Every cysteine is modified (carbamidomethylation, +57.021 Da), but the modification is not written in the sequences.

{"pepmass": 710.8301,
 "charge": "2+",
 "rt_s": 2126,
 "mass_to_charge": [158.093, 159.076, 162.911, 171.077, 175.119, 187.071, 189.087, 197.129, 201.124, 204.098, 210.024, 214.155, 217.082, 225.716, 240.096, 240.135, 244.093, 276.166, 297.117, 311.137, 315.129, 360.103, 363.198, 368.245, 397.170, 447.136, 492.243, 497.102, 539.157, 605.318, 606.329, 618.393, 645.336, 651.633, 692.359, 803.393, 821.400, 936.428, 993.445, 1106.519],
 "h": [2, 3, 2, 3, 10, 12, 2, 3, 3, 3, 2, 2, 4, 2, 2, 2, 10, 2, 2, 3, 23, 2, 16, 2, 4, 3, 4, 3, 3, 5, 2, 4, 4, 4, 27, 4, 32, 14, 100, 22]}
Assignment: ADQLGDESLESTR (99%)
Modifications: none
Calculated monoisotopic mass: 1419.6478 Da
Precursor mass error: -1.5 ppm
Matched intensity: 85%
Cleavages seen: 11 of 12
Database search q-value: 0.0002
Measured neutral mass: 1419.646 Da
Residues whose order the peaks leave open: A1-D2
Labelled peaks: 993.45: y9 | 821.40: y7 | 692.36: y6 | 315.13: b3 | 1106.52: y10 | 363.20: y3 | 936.43: y8 | 187.07: b2 | 175.12: y1 | 244.09: internal-DQ | 605.32: y5 | 217.08: internal-ES | 492.24: y4 | 803.39: y7-18 | 159.08: a2 | 201.12: internal-SL | 171.08: internal-ST-18 | 297.12: b3-18 | 189.09: internal-ST | 158.09: y1-17 | 276.17: y2

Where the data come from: The study asks how the proteome of the anoxia-tolerant crucian carp responds to anoxia and reoxygenation. Brain, heart and liver from fish kept in normoxia, five days of anoxia, or five days of anoxia plus one day of reoxygenation (six fish per group) were analysed by label-free proteomics. Experimental condition: organism: Carassius carassius. Proteins were proteolysed with trypsin. Source instrument: Q Exactive.